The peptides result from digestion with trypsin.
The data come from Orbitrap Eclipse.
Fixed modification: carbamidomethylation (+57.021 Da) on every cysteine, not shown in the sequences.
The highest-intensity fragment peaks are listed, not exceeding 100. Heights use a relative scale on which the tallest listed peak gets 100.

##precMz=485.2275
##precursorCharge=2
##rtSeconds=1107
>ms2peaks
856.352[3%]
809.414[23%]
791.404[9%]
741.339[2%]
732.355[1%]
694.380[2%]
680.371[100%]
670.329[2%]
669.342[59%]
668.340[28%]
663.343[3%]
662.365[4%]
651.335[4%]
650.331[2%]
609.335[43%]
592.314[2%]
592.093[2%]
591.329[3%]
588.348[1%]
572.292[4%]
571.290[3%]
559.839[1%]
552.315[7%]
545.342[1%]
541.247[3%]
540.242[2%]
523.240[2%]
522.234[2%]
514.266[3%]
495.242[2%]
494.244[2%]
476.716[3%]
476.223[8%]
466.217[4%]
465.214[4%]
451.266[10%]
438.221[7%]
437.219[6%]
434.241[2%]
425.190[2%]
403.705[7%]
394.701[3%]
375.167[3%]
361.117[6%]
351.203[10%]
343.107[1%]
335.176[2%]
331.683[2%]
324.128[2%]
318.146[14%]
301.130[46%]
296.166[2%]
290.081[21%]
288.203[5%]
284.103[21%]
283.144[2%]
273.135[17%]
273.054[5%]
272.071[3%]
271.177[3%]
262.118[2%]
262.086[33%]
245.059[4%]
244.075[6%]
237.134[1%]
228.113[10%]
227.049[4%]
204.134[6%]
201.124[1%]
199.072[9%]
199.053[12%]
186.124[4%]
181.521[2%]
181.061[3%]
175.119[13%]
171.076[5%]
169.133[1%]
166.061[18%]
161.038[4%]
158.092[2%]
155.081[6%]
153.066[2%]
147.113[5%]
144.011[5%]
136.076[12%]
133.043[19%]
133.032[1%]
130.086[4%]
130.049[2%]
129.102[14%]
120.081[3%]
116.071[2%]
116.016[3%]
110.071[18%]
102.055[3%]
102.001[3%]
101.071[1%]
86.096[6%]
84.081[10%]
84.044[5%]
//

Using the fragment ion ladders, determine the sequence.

Neutral mass 968.440 Da (precursor m/z 485.2275, 2+).

y ladder, read from the C-terminal end, beginning with water plus a proton (19.018):
y1 175.119: +156.101 = R
y2 288.203: +113.084 = L/I
y3 451.266: +163.063 = Y
y4 552.315: +101.049 = T
y5 609.335: +57.020 = G
y6 680.371: +71.036 = A
y7 809.414: +129.043 = E
Last y ion to MH+: 160.03 = C(+57.02)

Stepping through the b ions from the N-terminus, beginning from a proton (1.007):
b2 290.081: +289.074 = tentatively C(+57.02) + E, order unknown
b3 361.117: +71.036 = A

The matching peptide is CEAGTYIR; 968.439 Da is its calculated mass. Caveat: nothing in these steps tells L from I.

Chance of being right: 99%
Interpreted peaks: E-H2O immonium 84.044; L/I immonium 86.096; E immonium 102.055; a1 133.043; Y immonium 136.076; y1-NH3 158.092; y1 175.119; a2 262.086; y2-NH3 271.177; b2-H2O 272.071; y2 288.203; b2 290.081; y5-H2O(2+) 296.166; y6-H2O(2+) 331.683; b3-H2O 343.107; b3 361.117; y3-NH3 434.241; y3 451.266; prec-H2O(2+) 476.223; prec-NH3(2+) 476.716; y4 552.315; y5-H2O 591.329; y5-NH3 592.314; y5 609.335; y6-H2O 662.365; y6-NH3 663.343; y6 680.371; y7-H2O 791.404; y7 809.414
Probable co-eluting peptide: YHPGYFGK/2 at m/z 484.74, with y1 147.113; y2 204.134; b2 301.130; y3 351.203; y4 514.266; y5 571.290; y6 668.340